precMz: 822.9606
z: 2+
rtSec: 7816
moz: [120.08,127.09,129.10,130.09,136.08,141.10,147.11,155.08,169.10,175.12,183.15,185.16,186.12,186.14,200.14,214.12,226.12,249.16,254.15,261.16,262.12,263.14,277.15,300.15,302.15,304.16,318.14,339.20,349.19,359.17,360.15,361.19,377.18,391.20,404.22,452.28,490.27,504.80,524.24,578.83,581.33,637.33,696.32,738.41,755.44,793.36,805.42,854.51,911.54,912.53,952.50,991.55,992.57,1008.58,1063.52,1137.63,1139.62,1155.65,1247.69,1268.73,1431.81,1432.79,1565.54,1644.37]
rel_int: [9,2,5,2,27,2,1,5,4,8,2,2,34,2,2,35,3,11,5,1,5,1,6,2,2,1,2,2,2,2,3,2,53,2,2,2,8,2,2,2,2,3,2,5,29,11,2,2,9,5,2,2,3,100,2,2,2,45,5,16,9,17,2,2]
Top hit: NVYIFPGVPQLLER
Conf.: high
Modifications: none | Elemental formula: C78H121N19O20 | Monoisotopic mass: 1643.9035 Da | Precursor mass error: +1.9 ppm | Share of listed intensity explained: 79% | Bonds covered: 8 of 13 | Observed mass: 1643.907 Da | Residues whose order the peaks leave open: N1-V2, P6-G7, P9-L12
Assigned peaks: 175.12 y1 | 304.16 y2 | 755.44 y6 | 854.51 y7 | 1008.58 y9 | 504.80 y9++ | 1155.65 y10 | 1268.73 y11 | 214.12 b2 | 377.18 b3 | 490.27 b4 | 637.33 b5 | 738.41 y6-NH3 | 991.55 y9-NH3 | 359.17 b3-H2O | 360.15 b3-NH3 | 186.12 a2 | 349.19 a3 | 127.09 int PG-CO | 155.08 int PG | 226.12 int PQ | 249.16 int YI-CO | 254.15 int PGV | 261.16 int IF | 263.14 int VY | 277.15 int YI | 302.15 int FPG | 339.20 int PQL | 120.08 imm F | 136.08 imm Y

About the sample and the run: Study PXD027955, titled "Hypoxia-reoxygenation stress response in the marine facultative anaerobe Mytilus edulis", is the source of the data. Taxonomy: Mytilus edulis. Proteins were subjected to digestion with trypsin. Instrument for these spectra: Q Exactive.